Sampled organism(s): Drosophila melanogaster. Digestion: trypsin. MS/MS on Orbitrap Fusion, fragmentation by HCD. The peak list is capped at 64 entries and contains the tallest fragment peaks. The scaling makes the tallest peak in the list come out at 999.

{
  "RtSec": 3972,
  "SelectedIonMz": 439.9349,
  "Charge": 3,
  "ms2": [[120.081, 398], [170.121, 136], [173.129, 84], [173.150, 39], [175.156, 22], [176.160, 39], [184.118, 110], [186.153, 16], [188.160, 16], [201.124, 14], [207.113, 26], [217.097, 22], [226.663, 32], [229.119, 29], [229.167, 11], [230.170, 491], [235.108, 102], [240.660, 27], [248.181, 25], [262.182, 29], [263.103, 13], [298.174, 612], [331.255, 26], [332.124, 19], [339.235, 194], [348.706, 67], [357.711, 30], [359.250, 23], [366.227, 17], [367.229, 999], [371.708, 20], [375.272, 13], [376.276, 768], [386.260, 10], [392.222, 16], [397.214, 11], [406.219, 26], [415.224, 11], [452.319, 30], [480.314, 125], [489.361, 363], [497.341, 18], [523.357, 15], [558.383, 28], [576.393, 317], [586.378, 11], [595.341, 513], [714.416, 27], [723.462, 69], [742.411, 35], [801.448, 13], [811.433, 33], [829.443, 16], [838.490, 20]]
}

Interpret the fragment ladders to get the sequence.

The precursor ion (m/z 439.9349, charge 3+) has a neutral mass of 1316.783 Da.

y ions read from the C-terminal end; the starting point is water plus a proton (19.018):
y1 376.276: +357.258 = K(+229.16)
y2 489.361: +113.085 = L/I
y3 576.393: +87.032 = S
y4 723.462: +147.069 = F
y5 838.490: +115.028 = D
From the last y ion to the intact peptide (MH+): 479.30 = a gap (could be H + L/I, after taking off the terminal +229.16, in either order)

Reading from the N-terminal end, the b series starts at a proton (1.007):
b1 367.229: +366.222 = H with the terminal +229.16
b2 480.314: +113.085 = L/I
b3 595.341: +115.027 = D
b4 742.411: +147.070 = F
b5 829.443: +87.032 = S
Subtract the last b ion from the whole peptide (MH+, less water): 470.34 = a gap (could be K(+229.16) + L/I, in either order)

The peptide that matches is [+229.1629]-HIDFSLK[+229.1629], with a calculated mass of 1316.786 Da. Note that the steps do not separate L from I.

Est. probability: 99%
What each peak is: 120.08 is Imm-F; 173.13 is int(SL-CO); 184.12 is b1++; 201.12 is int(SL); 207.11 is int(FS-CO); 217.10 is int(FS-H2O); 229.12 is int(ID); 230.17 is intact tag; 235.11 is int(FS); 240.66 is b2++; 263.10 is int(DF); 298.17 is b3++; 339.24 is a1; 359.25 is y1-NH3; 367.23 is b1; 371.71 is b4++; 376.28 is y1; 406.22 is b5-H2O++; 415.22 is b5++; 452.32 is a2; 480.31 is b2; 489.36 is y2; 558.38 is y3-H2O; 576.39 is y3; 595.34 is b3; 714.42 is a4; 723.46 is y4; 742.41 is b4; 801.45 is a5; 811.43 is b5-H2O; 829.44 is b5; 838.49 is y5